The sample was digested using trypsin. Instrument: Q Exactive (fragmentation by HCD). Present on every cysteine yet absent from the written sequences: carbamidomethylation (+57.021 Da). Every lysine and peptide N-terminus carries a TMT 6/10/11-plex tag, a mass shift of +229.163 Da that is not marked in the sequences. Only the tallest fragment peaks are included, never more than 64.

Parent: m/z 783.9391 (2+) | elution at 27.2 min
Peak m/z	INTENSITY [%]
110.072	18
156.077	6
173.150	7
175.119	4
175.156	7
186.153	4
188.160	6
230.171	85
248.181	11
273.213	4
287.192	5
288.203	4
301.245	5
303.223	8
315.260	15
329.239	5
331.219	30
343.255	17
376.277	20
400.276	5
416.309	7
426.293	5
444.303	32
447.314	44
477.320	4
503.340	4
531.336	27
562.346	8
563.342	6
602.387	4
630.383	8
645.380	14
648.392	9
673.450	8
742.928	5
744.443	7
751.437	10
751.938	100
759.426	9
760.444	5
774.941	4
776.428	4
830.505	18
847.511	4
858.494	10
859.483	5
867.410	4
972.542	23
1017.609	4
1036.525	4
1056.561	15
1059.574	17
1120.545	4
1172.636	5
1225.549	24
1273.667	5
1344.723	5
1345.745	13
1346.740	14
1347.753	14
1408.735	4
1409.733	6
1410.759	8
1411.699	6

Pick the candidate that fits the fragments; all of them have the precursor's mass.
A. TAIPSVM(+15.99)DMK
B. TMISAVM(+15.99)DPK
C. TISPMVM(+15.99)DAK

Candidate C. Match counts for b and y ions: 2 for A, 2 for B and 10 for C.

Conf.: very strong
Peak annotations: [(376.277, "y1"), (447.314, "y2"), (562.346, "y3"), (1036.525, "y7"), (331.219, "b1"), (444.303, "b2"), (531.336, "b3"), (759.426, "b5"), (858.494, "b6"), (1120.545, "b8"), (645.380, "y4-CH4SO"), (744.443, "y5-CH4SO"), (972.542, "y7-CH4SO"), (1059.574, "y8-CH4SO"), (426.293, "b2-H2O"), (1056.561, "b8-CH4SO"), (303.223, "a1"), (416.309, "a2"), (503.340, "a3"), (830.505, "a6"), (751.938, "precursor-CH4SO(2+)"), (774.941, "precursor-H2O(2+)"), (230.171, "intact tag")]